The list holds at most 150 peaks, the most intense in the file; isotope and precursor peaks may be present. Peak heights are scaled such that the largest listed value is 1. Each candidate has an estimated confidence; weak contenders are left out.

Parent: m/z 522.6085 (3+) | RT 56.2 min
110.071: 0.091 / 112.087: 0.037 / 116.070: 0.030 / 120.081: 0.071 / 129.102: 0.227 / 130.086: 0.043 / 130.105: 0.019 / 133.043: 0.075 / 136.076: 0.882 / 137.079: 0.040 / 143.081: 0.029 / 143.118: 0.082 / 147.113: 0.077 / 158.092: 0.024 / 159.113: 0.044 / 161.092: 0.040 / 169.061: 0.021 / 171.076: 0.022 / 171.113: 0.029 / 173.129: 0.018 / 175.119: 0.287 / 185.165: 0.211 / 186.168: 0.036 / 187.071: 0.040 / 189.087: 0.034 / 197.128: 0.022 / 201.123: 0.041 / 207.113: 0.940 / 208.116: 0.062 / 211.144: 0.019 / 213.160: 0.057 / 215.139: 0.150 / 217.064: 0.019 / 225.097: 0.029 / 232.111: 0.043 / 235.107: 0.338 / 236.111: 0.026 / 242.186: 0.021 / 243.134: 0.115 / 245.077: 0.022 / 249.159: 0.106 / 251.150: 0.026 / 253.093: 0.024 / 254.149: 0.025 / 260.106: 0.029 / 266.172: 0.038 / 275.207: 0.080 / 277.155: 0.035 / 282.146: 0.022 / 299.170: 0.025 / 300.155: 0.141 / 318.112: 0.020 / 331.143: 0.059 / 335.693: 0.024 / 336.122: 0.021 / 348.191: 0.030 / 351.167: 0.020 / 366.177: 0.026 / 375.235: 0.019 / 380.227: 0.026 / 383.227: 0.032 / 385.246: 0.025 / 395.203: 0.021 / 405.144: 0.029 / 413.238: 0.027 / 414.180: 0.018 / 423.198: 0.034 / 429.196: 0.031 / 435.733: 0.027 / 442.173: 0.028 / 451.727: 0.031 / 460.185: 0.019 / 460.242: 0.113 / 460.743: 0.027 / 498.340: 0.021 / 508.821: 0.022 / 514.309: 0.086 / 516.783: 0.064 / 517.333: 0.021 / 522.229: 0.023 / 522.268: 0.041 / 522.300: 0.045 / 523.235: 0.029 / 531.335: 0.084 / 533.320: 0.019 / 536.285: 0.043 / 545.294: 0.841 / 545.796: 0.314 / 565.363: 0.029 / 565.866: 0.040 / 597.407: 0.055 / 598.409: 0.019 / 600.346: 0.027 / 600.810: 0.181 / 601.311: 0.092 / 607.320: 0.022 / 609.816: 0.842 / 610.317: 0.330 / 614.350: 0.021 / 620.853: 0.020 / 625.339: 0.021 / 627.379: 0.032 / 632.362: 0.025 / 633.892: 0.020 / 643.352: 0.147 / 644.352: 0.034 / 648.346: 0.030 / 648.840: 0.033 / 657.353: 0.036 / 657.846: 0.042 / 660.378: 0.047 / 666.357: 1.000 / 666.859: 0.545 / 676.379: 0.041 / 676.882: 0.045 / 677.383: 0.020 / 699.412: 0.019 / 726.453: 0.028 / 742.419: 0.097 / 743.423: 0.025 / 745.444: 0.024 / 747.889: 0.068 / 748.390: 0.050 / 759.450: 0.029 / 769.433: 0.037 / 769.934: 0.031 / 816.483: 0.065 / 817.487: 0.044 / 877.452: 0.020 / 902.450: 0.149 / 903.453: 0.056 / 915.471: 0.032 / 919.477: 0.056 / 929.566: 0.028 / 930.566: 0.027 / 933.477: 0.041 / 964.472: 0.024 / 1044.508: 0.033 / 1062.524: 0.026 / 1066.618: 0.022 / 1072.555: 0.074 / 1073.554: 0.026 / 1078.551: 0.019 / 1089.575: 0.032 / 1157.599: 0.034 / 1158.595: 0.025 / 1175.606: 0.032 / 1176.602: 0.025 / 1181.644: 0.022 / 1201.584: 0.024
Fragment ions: 112.09 is immonium R-NH3 | 133.04 is immonium C(cam) | 136.08 is immonium Y | 137.08 is immonium Y+i | 143.12 is internal GL-CO | 158.09 is y1-NH3 | 169.06 is internal EG-H2O | 171.11 is internal GL | 173.13 is internal SL-CO | 175.12 is y1 | 187.07 is internal EG | 201.12 is internal SL | 207.11 is a2 | 208.12 is a2+i | 215.14 is internal LE-CO | 232.11 is internal C(cam)V-CO | 235.11 is b2 | 236.11 is b2+i | 243.13 is internal LE | 249.16 is internal YL-CO | 260.11 is internal C(cam)V | 266.17 is y4^2 | 277.16 is internal YL | 282.15 is internal LEG-H2O | 300.16 is internal LEG | 331.14 is internal GLC(cam) | 348.19 is b3 | 380.23 is y6^2 | 413.24 is internal LEGL | 451.73 is y7-NH3^2 | 460.19 is internal EGLC(cam) | 460.24 is y7^2 | 460.74 is y7^2+i | 514.31 is y4-NH3 | 516.78 is y8^2 | 531.34 is y4 | 536.29 is y9-H2O^2 | 545.29 is y9^2 | 545.80 is y9^2+i | 600.81 is y10-H2O^2 | 601.31 is y10-H2O^2+i | 609.82 is y10^2 | 610.32 is y10^2+i | 643.35 is y5-NH3 | 644.35 is y5-NH3+i | 657.35 is y11-H2O^2 | 657.85 is y11-NH3^2 | 660.38 is y5 | 666.36 is y11^2 | 666.86 is y11^2+i | 742.42 is y6-NH3 | 743.42 is y6-NH3+i | 747.89 is y12^2 | 748.39 is y12^2+i | 759.45 is y6 | 902.45 is y7-NH3 | 903.45 is y7-NH3+i | 919.48 is y7 | 1072.56 is y9-NH3 | 1073.55 is y9-NH3+i | 1089.58 is y9
First choice: AYLEGLC(cam)VESLRR 99%
Modified residues: carbamidomethylation on C7
Calculated mass: 1564.8032 Da
Precursor mass error: +0.3 ppm
Explained intensity: 75%
Measured neutral mass: 1564.804 Da
Order taken from the database: S10-R12

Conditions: The biological material was derived from Homo sapiens. Fragmentation used: HCD.